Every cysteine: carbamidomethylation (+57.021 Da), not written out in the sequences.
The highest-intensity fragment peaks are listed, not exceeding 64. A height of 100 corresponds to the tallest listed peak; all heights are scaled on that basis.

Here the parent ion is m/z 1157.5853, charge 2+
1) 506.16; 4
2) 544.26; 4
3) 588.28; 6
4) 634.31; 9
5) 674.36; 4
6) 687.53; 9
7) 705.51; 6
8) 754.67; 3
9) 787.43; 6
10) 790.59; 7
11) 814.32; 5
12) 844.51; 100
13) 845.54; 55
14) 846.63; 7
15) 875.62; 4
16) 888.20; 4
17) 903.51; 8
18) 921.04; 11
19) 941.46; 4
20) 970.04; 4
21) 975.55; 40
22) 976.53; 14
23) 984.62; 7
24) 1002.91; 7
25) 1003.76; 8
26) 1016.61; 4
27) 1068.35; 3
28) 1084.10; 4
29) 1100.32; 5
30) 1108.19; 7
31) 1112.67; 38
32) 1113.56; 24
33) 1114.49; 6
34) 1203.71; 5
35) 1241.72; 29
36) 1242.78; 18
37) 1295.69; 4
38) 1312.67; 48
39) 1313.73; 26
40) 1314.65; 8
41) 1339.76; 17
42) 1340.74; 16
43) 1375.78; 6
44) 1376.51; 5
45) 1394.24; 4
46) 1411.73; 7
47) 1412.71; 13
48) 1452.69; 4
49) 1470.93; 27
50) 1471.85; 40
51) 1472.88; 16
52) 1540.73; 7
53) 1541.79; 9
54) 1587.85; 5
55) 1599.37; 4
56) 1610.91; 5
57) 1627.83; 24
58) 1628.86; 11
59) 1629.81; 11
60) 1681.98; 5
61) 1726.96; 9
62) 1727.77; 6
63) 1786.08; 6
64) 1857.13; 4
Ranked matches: {"VFLDIVSEVAEHMPLQMEAR": "very strong, 99%"}
Monoisotopic mass: 2313.1497 Da
Precursor mass error: +2.7 ppm
Share of listed intensity explained: 71%
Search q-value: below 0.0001
Residues whose order the peaks leave open: F2-I5, P14-L15, M17-R20
Marked peaks:
844.51 y7
845.54 y7 isotope
1312.67 y11
975.55 y8
1112.67 y9
1241.72 y10
1470.93 b13
1313.73 y11 isotope
1627.83 y14
1113.56 y9 isotope
1242.78 y10 isotope
1339.76 b12
1340.74 b12 isotope
976.53 y8 isotope
1628.86 y14 isotope
1726.96 y15
687.53 b6
634.31 y5
903.51 b8
1108.19 y19++
1411.73 y12
984.62 b9-H2O
1540.73 y13
1727.77 y15 isotope
588.28 b5
1610.91 y14-NH3
1452.69 b13-H2O
506.16 y4
875.62 a8
1295.69 y11-NH3

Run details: Taxon: Cutibacterium granulosum DSM 20700. The proteins had been digested by trypsin. For these measurements the instrument was Orbitrap Fusion Lumos and fragmentation was done by CID. The fragment scans are low resolution (about ±0.5 m/z).